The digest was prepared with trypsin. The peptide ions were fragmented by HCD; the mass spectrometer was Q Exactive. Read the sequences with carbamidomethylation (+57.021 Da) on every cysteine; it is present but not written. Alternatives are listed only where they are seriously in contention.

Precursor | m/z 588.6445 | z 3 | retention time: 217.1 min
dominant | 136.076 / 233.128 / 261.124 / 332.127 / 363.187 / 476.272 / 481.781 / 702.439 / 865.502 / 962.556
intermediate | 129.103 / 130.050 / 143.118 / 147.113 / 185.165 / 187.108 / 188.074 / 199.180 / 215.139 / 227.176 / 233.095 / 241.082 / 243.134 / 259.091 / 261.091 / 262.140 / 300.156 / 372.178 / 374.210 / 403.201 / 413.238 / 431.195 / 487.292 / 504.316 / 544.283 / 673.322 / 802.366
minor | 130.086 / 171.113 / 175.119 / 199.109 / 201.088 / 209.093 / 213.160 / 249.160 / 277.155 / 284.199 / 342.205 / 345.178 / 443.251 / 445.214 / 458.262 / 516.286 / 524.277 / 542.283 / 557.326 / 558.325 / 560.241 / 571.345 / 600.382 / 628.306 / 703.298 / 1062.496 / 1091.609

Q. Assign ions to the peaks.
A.
147.113,y1 +K
262.140,y2 +D
363.187,y3 +T
476.272,y4 +L
702.439,y6 +IL
865.502,y7 +Y
962.556,y8 +P
481.781,y8²⁺
261.091,b2 +ME
332.127,b3 +A
431.195,b4 +V
544.283,b5 +L
673.322,b6 +E
802.366,b7 +E
129.103,y1-H2O
130.086,y1-NH3
345.178,y3-H2O
458.262,y4-H2O
571.345,y5-H2O
233.095,a2
403.201,a4
516.286,a5
143.118,int AV-CO
171.113,int AV
185.165,int VL-CO
199.180,int IL-CO
201.088,int EA
213.160,int VL
215.139,int LT
227.176,int IL
233.128,int PY-CO
241.082,int EE-H2O
243.134,int LE
249.160,int YI-CO
259.091,int EE
261.124,int PY
277.155,int YI
284.199,int AVL
300.156,int EAV
342.205,int VLE
372.178,int LEE
374.210,int PYI
413.238,int EAVL
443.251,int LLTD
487.292,int PYIL
136.076,imm Y

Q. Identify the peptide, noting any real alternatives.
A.
- MEAVLEEPYILLTDK (confidence 99%)

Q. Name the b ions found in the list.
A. b2, b3, b4, b5, b6 and b7.